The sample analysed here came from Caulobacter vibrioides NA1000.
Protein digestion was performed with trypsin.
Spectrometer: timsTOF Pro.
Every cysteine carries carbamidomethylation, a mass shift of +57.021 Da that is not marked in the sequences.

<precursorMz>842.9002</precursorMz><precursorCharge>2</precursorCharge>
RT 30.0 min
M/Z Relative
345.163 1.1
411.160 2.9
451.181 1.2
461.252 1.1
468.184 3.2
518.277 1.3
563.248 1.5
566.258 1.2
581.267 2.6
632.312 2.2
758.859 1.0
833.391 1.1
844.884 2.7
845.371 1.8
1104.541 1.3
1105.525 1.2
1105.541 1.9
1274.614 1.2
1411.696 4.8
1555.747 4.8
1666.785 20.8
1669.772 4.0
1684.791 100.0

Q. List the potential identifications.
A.
* EGSHGLETEINGGWAK (prob. 0.99)

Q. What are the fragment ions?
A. p (1684.791), y13 (1411.696), y15 (1555.747), b5 (468.184), b4 (411.160), b6 (581.267), y6 (632.312), b6-H2O (563.248), y5 (518.277), y10 (1104.541), y12 (1274.614), y4 (461.252)

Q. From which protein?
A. Uncharacterized protein (CCNA_01722, A0A0H3C833), residues 83 to 98.

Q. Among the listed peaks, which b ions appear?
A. b4, b5 and b6.

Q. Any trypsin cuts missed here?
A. No missed sites.